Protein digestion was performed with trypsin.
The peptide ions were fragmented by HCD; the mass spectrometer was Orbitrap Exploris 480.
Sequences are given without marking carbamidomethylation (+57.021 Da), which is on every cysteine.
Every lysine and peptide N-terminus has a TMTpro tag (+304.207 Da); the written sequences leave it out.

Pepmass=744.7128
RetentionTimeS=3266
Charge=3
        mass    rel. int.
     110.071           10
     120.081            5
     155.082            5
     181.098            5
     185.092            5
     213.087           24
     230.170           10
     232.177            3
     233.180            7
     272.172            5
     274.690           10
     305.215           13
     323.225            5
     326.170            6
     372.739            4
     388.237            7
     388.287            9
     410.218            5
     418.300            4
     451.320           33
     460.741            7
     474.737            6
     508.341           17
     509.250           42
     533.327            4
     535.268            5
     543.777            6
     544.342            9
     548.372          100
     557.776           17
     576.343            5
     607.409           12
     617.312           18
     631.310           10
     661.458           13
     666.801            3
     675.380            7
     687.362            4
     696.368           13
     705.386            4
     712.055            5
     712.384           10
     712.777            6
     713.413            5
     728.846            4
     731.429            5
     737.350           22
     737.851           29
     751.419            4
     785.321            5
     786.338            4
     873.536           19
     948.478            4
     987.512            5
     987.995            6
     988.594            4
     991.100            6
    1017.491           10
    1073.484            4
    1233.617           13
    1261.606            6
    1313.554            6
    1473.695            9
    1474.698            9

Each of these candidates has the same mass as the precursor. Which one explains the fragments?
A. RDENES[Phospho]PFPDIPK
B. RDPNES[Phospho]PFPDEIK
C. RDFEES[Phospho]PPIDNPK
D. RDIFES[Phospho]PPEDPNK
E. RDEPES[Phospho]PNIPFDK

Option: A; peptide: RDENES[Phospho]PFPDIPK.

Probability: 0.99
What each peak is:
451.320 y1
548.372 y2
274.690 y2++
661.458 y3
873.536 y5
576.343 b2
705.386 b3
410.218 b4++
948.478 b5
474.737 b5++
786.338 b10++
1017.491 b6-H3PO4
509.250 b6-H3PO4++
557.776 b7-H3PO4++
1261.606 b8-H3PO4
631.310 b8-H3PO4++
1473.695 b10-H3PO4
737.350 b10-H3PO4++
712.055 parent-H3PO4+++
185.092 internal PD-CO
213.087 internal PD
326.170 internal PDI
120.081 imm F
305.215 cleaved tag
712.384 parent-H3PO4+++ 13C
737.851 b10-H3PO4++ 13C
1474.698 b10-H3PO4 13C